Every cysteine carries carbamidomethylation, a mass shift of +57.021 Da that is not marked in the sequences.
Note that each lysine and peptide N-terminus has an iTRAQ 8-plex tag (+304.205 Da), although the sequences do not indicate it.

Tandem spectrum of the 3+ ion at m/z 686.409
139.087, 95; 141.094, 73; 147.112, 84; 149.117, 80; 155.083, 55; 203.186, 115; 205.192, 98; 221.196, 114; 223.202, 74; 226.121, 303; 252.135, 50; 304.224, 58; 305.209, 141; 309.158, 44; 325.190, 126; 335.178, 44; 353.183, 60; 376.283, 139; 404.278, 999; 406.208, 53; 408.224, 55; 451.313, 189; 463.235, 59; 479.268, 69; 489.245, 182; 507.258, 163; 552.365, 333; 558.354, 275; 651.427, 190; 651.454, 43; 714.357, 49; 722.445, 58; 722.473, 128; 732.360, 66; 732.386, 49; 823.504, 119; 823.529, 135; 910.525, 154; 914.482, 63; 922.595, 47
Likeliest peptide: VPGPPGTPQVTAVTK (0.99)
PTMs: only the fixed ones | Calculated mass: 2056.2142 Da | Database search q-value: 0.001 | From protein: Titin (TTN, A0ABI8A553) | Species: Felis catus | Precursor neutral mass: 2056.205 Da | Order not shown by the fragments: P2-G3, P4-T7, P8-Q9
Peak annotations:
y_1: 451.313
y_2: 552.365
y_3: 651.427
y_4: 722.473
y_5: 823.529
y_6: 922.595
b_1: 404.278
b_3: 558.354
b_7: 910.525
a_1: 376.283
PG internal: 155.083
PGP internal: 252.135
GPPG internal: 309.158
PPGT internal: 353.183
PGPPG internal: 406.208
PGPPGT internal: 507.258
intact tag: 305.209

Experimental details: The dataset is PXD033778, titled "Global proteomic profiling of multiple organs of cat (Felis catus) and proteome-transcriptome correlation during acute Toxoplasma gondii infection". The material is from Felis catus. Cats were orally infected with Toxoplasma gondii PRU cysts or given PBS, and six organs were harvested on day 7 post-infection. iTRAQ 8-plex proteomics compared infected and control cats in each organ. Sample conditions: time: 7 days post-infection. The proteins underwent trypsin digestion. Measured on TripleTOF 5600.